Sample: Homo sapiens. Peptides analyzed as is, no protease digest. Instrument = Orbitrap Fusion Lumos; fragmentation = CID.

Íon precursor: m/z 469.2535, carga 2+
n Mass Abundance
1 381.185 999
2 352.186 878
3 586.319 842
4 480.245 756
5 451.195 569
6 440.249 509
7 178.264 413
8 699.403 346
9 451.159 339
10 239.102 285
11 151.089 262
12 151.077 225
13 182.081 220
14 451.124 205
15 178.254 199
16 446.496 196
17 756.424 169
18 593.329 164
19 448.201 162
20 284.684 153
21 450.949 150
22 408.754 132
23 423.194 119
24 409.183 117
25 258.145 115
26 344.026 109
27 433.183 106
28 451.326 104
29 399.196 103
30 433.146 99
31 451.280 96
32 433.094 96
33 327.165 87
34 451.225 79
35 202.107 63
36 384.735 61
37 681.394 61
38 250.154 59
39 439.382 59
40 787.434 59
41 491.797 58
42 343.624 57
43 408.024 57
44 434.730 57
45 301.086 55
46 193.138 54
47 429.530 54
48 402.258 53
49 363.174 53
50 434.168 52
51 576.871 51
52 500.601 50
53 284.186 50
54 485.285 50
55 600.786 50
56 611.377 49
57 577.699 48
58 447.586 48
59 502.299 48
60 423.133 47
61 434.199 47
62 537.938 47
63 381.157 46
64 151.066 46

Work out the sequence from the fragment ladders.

The precursor has m/z 469.2535 and charge 2+, which gives a neutral mass of 936.492 Da.

Stepping through the y ions from the C-terminus, beginning from water plus a proton (19.018):
y1 182.081: +163.063 = Y
y2 239.102: +57.021 = G
y3 352.186: +113.084 = L/I
y4 480.245: +128.059 = Q
y5 593.329: +113.084 = L/I
From the final y ion to the full peptide (MH+): 344.17 = a gap that this step does not resolve

b fragments, read from the N-terminus, starting with one proton (1.007):
b ion 258.145: +257.138 = possibly E + K, or R + T (order not shown)
b ion 586.319: +328.174 = a gap that this step does not resolve
b ion 699.403: +113.084 = L/I
b ion 756.424: +57.021 = G
Remainder from the last b ion to MH+ minus water: 163.07 = Y

Joining the ladders at b 258.145 and y 593.329: 87.03 = S

Result: <257.138>SLQLGY, incomplete where a mass is shown. L stands for leucine or isoleucine, which have the same mass.

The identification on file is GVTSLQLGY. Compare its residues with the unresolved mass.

GVT weighs 257.138, for the gap of 257.138.
The peptide's calculated mass is 936.492 Da.

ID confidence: very strong
Fragment assignments: 182.081 y1 | 239.102 y2 | 258.145 b3 | 327.165 b4-H2O | 352.186 y3 | 440.249 b5-H2O | 480.245 y4 | 586.319 b6 | 593.329 y5 | 681.394 b7-H2O | 699.403 b7 | 756.424 b8